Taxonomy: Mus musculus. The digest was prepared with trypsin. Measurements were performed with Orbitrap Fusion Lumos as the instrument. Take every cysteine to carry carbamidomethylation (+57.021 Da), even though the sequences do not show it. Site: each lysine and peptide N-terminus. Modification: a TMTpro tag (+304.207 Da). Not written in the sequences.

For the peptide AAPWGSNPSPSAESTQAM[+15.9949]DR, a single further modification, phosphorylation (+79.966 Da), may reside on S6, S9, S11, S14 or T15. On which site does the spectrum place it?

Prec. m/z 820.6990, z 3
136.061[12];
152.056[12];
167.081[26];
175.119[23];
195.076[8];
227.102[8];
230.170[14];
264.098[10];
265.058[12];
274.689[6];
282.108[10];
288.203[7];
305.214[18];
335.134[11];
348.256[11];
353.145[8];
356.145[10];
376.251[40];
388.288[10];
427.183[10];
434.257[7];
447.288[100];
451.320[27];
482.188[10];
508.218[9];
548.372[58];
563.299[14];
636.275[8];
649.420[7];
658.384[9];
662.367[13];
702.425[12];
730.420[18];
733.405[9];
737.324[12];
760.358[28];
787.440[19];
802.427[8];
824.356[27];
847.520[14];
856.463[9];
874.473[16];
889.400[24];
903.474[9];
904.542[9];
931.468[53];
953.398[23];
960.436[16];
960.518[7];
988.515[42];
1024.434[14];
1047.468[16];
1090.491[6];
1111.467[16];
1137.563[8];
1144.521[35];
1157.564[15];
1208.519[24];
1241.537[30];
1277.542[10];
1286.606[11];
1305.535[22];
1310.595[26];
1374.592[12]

The observation of y10 at 1111.467 and y11 at 1208.519 is consistent with S9 and inconsistent with S11. For b6 at 874.473 and b7 at 988.515, S9 gives a match and placement on S6 gives none. S9 fits y7 at 824.356, y8 at 953.398 and y11 at 1208.519; the alternative, S14, fails to. The peptide is AAPWGSNPS[+79.9663]PSAESTQAM[+15.9949]DR; the site is S9.

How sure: firm
Fragment annotation: 175.119 = y1; 305.214 = intact tag; 348.256 = a1; 376.251 = b1; 447.288 = b2; 508.218 = y4; 636.275 = y5; 702.425 = a4; 730.420 = b4; 737.324 = y6; 760.358 = y7-64; 787.440 = b5; 824.356 = y7; 856.463 = b6-18; 874.473 = b6; 889.400 = y8-64; 953.398 = y8; 960.436 = y9-64; 960.518 = a7; 988.515 = b7; 1024.434 = y9; 1047.468 = y10-64; 1111.467 = y10; 1144.521 = y11-64; 1208.519 = y11; 1277.542 = y12-98; 1374.592 = y13-98